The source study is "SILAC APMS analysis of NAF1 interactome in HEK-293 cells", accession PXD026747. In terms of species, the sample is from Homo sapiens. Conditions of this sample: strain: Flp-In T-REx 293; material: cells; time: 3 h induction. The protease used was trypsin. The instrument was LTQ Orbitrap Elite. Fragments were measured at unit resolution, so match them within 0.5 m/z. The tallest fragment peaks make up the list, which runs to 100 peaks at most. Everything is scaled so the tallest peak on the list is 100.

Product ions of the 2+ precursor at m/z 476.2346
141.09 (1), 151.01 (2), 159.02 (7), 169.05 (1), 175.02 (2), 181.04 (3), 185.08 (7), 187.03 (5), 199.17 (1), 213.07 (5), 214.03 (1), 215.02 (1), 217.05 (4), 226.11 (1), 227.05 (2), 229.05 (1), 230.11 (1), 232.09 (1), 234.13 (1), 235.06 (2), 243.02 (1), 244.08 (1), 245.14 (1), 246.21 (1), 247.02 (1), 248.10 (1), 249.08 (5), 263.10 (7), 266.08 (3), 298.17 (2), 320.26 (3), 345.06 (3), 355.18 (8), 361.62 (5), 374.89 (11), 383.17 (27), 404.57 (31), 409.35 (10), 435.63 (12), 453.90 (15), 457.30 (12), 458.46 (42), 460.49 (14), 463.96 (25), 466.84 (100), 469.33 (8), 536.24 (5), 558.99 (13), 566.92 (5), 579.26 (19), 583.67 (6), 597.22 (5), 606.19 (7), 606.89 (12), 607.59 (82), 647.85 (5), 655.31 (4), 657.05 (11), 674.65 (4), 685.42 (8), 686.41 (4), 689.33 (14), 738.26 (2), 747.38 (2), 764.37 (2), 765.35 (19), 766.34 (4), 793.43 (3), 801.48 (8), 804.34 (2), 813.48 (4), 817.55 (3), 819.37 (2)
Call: GEWSHGFK[Label:2H(4)]
Match confidence: 0.99
Not ruled out: none
Molecular formula: C44H54[2H]4N12O12 | Calculated monoisotopic mass: 950.4548 Da | Error: -0.2 ppm | Cleavages seen: 3 of 7 | Protein: Junctophilin-1 (JPH1, Q9HDC5)
Peak annotations: 187.03 is b(2); 345.06 is a(3); 355.18 is y(3); 383.17 is y(6)^2+; 466.84 is precursor-H2O^2+; 579.26 is y(5); 597.22 is b(5); 765.35 is y(6); 766.34 is y(6) iso1